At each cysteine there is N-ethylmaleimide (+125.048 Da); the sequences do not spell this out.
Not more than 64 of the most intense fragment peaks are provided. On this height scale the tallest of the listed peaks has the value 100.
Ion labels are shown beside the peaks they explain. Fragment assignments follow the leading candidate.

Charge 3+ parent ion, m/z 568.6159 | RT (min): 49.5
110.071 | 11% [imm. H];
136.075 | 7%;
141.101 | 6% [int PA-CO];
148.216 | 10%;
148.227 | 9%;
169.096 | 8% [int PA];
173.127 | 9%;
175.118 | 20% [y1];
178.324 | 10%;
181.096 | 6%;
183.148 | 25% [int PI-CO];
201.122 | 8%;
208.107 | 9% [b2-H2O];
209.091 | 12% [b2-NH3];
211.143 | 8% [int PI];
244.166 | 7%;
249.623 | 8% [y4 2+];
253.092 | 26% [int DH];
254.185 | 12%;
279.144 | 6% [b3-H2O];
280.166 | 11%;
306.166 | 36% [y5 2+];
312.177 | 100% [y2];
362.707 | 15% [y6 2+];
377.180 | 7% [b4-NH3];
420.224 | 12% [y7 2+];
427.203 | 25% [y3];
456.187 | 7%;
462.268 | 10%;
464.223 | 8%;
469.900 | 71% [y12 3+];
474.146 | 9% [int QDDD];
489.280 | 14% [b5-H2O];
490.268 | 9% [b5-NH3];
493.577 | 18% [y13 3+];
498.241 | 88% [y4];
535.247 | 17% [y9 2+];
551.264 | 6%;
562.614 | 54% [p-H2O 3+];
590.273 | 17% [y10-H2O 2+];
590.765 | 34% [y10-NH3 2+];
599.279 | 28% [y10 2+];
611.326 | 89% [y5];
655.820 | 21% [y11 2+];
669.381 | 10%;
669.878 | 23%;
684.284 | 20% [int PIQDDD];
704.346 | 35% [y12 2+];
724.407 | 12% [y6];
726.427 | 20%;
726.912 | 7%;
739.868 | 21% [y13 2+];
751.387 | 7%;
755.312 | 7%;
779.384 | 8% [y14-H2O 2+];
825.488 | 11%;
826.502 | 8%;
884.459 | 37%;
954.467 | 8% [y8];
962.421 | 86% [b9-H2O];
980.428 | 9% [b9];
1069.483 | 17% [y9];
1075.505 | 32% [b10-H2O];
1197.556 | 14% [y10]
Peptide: QPAPIQDDDILADHR (secure)
Chemical formula: C72H114N22O26
Monoisotopic mass: 1702.8275 Da
Mass error: -0.9 ppm
Bonds covered: 13 of 14
Measured neutral mass: 1702.826 Da

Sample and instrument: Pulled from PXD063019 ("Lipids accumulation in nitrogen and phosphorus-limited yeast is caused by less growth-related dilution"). Organisms in this study: Yarrowia lipolytica and Rhodotorula toruloides. Sample conditions: strain: IFO0880; material: cells; method: label-free data-dependent acquisition, Orbitrap Fusion Lumos. The protease used was trypsin. Method used for fragmentation: HCD.